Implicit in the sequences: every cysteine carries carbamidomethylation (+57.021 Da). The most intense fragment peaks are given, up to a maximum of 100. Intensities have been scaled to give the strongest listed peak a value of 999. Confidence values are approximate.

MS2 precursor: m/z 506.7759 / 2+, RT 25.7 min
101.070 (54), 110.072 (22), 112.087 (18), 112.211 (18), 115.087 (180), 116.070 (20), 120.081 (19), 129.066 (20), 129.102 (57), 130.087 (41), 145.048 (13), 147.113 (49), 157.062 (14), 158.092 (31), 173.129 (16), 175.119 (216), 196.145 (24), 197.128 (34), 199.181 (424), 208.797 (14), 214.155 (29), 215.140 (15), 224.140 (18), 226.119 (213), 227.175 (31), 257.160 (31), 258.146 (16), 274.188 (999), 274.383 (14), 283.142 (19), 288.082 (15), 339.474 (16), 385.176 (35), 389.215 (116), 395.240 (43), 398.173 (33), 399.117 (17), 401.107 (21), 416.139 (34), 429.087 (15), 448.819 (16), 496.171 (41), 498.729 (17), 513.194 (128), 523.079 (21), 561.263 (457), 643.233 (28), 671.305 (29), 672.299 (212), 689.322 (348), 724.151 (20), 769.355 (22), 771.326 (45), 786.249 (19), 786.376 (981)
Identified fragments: 175.119 -> y1 +R; 274.188 -> y2 +V; 389.215 -> y3 +D; 561.263 -> y5 +GD; 689.322 -> y6 +Q; 786.376 -> y7 +P; 227.175 -> b2 +II; 158.092 -> y1-NH3; 257.160 -> y2-NH3; 671.305 -> y6-H2O; 672.299 -> y6-NH3; 769.355 -> y7-NH3; 385.176 -> y7-NH3++; 199.181 -> a2; 226.119 -> internal-PQ; 283.142 -> internal-PQG; 288.082 -> internal-GDD; 416.139 -> internal-QGDD; 513.194 -> internal-PQGDD; 101.070 -> imm(Q); 112.087 -> imm(R-NH3)
Peptide candidates: {"IIPQGDDVR": "99%"}
Mods: none
Molecular formula: C43H73N13O15
Monoisotopic mass: 1011.5349 Da
Backbone bonds with an ion: 6 of 8
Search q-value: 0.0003
Source protein: Chaperone protein DnaK (dnaK, S6A8V5)
Location: 91-99
Observed mass: 1011.537 Da

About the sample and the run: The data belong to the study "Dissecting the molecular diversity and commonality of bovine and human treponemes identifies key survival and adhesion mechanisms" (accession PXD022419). Recorded for this sample: organism: Treponema pedis; material: cell pellet. Proteolysis was carried out with trypsin. The instrument used was Q Exactive.